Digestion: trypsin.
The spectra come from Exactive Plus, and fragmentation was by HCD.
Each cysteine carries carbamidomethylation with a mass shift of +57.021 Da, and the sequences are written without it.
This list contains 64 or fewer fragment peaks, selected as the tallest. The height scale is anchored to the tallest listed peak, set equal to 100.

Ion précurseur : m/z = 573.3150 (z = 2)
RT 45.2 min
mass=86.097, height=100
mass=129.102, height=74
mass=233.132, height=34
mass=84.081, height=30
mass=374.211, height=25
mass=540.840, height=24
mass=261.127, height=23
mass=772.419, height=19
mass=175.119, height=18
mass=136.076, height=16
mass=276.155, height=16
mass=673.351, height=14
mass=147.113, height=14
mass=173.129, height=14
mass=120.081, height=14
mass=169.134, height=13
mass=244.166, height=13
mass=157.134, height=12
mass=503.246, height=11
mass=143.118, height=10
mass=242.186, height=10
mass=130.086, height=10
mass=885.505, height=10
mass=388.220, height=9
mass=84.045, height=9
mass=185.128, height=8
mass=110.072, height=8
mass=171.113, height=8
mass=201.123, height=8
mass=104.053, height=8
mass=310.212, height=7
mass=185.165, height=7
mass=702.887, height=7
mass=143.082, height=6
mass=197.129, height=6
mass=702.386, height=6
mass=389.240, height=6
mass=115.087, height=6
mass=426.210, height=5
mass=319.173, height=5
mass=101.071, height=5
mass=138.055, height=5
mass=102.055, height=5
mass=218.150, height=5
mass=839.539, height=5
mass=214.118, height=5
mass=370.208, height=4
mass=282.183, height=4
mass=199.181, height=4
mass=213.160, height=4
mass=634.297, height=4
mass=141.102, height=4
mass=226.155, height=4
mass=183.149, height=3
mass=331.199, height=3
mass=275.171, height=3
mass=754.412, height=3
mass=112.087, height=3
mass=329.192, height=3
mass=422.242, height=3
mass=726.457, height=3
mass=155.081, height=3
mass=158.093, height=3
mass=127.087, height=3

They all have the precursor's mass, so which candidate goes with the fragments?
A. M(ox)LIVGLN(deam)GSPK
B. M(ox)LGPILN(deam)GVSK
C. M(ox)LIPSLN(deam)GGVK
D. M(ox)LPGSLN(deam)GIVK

A
b and y ions matched to peaks: 10 for A, 3 for B, 5 for C and 3 for D.

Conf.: confident, 99%
Assignments: imm(K-NH3) at 84.081, imm(L/I) at 86.097, imm(M) at 104.053, y1-H2O at 129.102, y1-NH3 at 130.086, int(GL-CO) at 143.118, y1 at 147.113, int(GL) at 171.113, int(IV-CO) at 185.165, b2-CH4SO at 197.129, int(IV) at 213.160, y2-H2O at 226.155, a2 at 233.132, y2 at 244.166, b2 at 261.127, b3-CH4SO at 310.212, y3 at 331.199, y4-H2O at 370.208, b3 at 374.211, y4 at 388.220, y5 at 503.246, y7 at 673.351, y8-H2O at 754.412, y8 at 772.419, y9 at 885.505